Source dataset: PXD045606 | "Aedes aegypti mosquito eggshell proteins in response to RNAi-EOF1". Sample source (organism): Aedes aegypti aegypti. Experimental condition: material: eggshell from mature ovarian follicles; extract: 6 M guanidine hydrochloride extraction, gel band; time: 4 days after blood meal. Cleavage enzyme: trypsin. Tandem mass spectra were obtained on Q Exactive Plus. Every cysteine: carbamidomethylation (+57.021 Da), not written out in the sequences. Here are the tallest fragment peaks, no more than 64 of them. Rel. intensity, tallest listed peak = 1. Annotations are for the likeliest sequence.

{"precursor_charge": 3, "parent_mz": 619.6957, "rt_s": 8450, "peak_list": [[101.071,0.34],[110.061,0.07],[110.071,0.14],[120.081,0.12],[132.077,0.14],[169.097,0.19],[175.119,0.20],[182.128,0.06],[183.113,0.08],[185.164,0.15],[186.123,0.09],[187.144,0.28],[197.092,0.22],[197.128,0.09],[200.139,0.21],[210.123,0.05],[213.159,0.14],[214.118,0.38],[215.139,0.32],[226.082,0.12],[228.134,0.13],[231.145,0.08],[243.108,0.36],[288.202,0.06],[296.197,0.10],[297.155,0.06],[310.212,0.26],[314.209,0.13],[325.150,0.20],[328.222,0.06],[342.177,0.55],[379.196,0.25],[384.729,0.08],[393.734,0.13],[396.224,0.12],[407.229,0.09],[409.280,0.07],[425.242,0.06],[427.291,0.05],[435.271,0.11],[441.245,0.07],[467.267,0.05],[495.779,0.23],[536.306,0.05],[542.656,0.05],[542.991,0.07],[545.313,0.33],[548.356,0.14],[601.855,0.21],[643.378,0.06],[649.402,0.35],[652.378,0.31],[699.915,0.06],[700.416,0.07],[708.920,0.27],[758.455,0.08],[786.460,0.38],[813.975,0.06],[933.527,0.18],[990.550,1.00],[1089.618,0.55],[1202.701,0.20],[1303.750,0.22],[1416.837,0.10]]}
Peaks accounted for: imm(Q) = 101.071 | imm(H) = 110.071 | imm(F) = 120.081 | y1 = 175.119 | internal-VL-CO = 185.164 | a2 = 186.123 | internal-LT-CO = 187.144 | b2-NH3 = 197.092 | internal-LT-H2O = 197.128 | internal-QV-CO = 200.139 | internal-VL = 213.159 | b2 = 214.118 | internal-LT = 215.139 | internal-QV = 228.134 | internal-NQ = 243.108 | y2 = 288.202 | internal-VLT-H2O = 296.197 | internal-LTL-H2O = 310.212 | internal-VLT = 314.209 | b3-NH3 = 325.150 | internal-LTL = 328.222 | b3 = 342.177 | y6-H2O^2 = 384.729 | y6^2 = 393.734 | internal-VLTL = 427.291 | y3 = 435.271 | b4 = 441.245 | y7^2 = 467.267 | y8^2 = 495.779 | y9-H2O^2 = 536.306 | y9^2 = 545.313 | y4 = 548.356 | y10^2 = 601.855 | y11-H2O^2 = 643.378 | y5 = 649.402 | y11^2 = 652.378 | y12-H2O^2 = 699.915 | y12-H2O^2 13C = 700.416 | y12^2 = 708.920 | y13^2 = 758.455 | y6 = 786.460 | y14-NH3^2 = 813.975 | y7 = 933.527 | y8 = 990.550 | y9 = 1089.618 | y10 = 1202.701 | y11 = 1303.750 | y12 = 1416.837
Shortlist:
* VNQVLTLVGFHTLFLR [0.99]
PTMs: none
Molecular formula: C88H141N23O21
Calculated monoisotopic mass: 1856.0672 Da
Matched intensity: 86%